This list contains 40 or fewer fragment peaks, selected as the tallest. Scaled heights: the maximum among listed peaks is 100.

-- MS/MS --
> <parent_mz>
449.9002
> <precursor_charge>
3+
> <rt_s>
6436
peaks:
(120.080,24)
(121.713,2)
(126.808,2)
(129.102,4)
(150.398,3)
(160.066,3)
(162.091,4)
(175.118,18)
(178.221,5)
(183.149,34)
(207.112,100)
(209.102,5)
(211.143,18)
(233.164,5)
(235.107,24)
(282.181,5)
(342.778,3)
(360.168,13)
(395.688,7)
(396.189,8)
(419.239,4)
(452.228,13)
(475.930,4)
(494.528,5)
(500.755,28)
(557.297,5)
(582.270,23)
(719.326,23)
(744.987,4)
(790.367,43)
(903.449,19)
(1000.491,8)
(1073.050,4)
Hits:
1) SFLPLAHMFER	99%
Mods: none
Precursor mass error: -1.3 ppm
Cleavage: one end was not made by the enzyme
Marked peaks: y1 = 175.118 | y4 = 582.270 | y5 = 719.326 | y5 2+ = 360.168 | y6 = 790.367 | y6 2+ = 395.688 | y7 = 903.449 | y7 2+ = 452.228 | y8 2+ = 500.755 | y9 2+ = 557.297 | b2 = 235.107 | a2 = 207.112 | internal LP-CO = 183.149 | internal AH = 209.102 | internal LP = 211.143 | internal PLA = 282.181 | internal PLAH = 419.239 | Imm-F = 120.080

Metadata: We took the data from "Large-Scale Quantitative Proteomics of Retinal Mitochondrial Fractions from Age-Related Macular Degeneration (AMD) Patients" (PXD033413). Species of origin: Homo sapiens. Label-free quantitative proteomics of organelle (mitochondria)-enriched fractions of retinal pigment epithelium from human donor eyes, comparing donors without AMD (Minnesota Grading System stage 1) with donors with early AMD (stage 2). The aim is to find dysregulation of the RPE mitochondrial proteome during the transition from healthy aging to early AMD. Conditions of this sample: material: retinal pigment epithelium, organelle-enriched fraction; clinical group: early AMD (Minnesota Grading System stage 2). The digest was prepared with trypsin. These spectra were measured on Orbitrap Fusion Lumos.